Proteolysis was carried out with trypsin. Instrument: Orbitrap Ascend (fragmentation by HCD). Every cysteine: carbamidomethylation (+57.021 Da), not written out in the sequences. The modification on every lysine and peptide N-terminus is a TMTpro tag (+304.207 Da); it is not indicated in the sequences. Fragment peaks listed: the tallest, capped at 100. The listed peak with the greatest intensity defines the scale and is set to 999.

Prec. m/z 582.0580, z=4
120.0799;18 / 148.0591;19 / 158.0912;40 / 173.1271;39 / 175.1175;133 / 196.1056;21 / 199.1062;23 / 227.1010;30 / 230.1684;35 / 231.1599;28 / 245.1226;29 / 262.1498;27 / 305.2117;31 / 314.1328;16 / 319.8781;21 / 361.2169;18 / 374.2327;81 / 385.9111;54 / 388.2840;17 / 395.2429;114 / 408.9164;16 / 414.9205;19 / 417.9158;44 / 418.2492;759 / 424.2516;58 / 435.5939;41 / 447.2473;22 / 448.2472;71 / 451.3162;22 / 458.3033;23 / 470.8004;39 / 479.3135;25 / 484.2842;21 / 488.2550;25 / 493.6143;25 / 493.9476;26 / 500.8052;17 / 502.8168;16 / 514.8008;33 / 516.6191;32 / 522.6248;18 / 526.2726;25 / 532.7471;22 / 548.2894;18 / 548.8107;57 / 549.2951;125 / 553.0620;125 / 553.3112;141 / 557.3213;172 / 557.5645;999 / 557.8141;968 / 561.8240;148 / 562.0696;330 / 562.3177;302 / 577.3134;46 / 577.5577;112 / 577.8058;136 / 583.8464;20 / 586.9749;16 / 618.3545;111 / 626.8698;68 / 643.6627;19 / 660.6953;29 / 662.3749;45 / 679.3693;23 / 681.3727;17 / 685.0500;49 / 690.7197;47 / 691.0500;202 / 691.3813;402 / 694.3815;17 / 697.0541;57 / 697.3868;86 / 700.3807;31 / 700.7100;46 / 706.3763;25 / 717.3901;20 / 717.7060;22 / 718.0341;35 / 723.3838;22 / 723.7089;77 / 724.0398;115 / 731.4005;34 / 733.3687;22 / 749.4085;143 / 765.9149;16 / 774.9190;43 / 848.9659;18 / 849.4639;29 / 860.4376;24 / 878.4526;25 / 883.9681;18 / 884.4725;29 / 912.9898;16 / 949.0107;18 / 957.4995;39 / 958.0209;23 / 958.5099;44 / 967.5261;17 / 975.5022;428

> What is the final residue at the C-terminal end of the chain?
Arginine [R].

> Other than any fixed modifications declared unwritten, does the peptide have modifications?
Yes, the peptide bears phosphorylation on S9.

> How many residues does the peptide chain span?
A total of 18 residues.

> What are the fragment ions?
- 175.1175: y1
- 262.1498: y2
- 361.2169: y3
- 448.2472: y4
- 549.2951: y5
- 662.3749: y6
- 749.4085: y7
- 878.4526: y8
- 975.5022: y9
- 488.2550: y9++
- 231.1599: b1++
- 479.3135: b6++
- 319.8781: b6+++
- 395.2429: b8+++
- 526.2726: b11+++
- 717.7060: b17+++
- 158.0912: y1-NH3
- 245.1226: y2-NH3
- 731.4005: y7-H2O
- 860.4376: y8-H2O
- 957.4995: y9-H2O
- 883.9681: y17-H3PO4++
- 470.8004: b6-NH3++
- 583.8464: b8-NH3++
- 626.8698: b9-H3PO4++
- 557.5645: prec-H3PO4++++
- 577.5577: prec-H2O++++
- 577.8058: prec-NH3++++
- 314.1328: PES internal
- 305.2117: whole tag
- 557.8141: prec-H3PO4++++ M+1
- 718.0341: b17+++ M+1
- 884.4725: y17-H3PO4++ M+1
- 958.5099: y9-H2O M+1

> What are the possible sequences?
{"RLGGLRPES[+79.9663]PESLTSVSR": "99%"}

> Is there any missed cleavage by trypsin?
After R1; 1 in total.

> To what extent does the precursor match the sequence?
A theoretical m/z of 582.0616 puts the error at -6.2 ppm.